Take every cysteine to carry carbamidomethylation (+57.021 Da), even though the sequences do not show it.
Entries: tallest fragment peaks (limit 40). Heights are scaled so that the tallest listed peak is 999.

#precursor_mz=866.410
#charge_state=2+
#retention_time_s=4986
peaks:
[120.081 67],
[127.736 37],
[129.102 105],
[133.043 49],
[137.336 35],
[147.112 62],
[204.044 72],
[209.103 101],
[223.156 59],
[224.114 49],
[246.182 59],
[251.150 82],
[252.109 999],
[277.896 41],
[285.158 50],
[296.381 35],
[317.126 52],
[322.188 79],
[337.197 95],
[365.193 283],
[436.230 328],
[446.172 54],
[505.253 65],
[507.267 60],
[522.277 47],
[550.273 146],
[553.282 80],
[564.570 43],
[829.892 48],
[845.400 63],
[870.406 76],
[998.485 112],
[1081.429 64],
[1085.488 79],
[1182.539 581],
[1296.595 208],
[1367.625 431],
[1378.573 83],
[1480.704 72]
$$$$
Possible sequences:
1) (carb)-AHIANPSGASTECFVK [0.90]
PTMs: carbamylation on the N-terminus
Calculated monoisotopic mass: 1730.8046 Da
Explained intensity: 81%
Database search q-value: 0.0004
Source protein: Filamin B (Flnb, A0A0G2JXT8)
Position in protein: 1268-1283
Measured neutral mass: 1730.805 Da
Residues whose order the peaks leave open: A1-H2, S7-A9, S10-E12, C13-F14
Interpreted peaks: 147.112 -> y1 +K, 246.182 -> y2 +V, 553.282 -> y4 +CF, 870.406 -> y7 +STE, 1085.488 -> y10 +SGA, 1182.539 -> y11 +P, 1296.595 -> y12 +N, 1367.625 -> y13 +A, 1480.704 -> y14 +I, 252.109 -> b2 +(carb)-AH, 365.193 -> b3 +I, 436.230 -> b4 +A, 550.273 -> b5 +N, 129.102 -> y1-H2O, 845.400 -> b9-NH3, 224.114 -> a2, 337.197 -> a3, 522.277 -> a5, 223.156 -> internal-HI-CO, 251.150 -> internal-HI, 322.188 -> internal-HIA, 120.081 -> F immonium, 133.043 -> C(cam) immonium

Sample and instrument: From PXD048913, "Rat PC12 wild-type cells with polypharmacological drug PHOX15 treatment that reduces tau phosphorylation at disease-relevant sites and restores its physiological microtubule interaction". The sample derives from Rattus norvegicus. The protease used was trypsin. Mass spectrometer used: Q Exactive.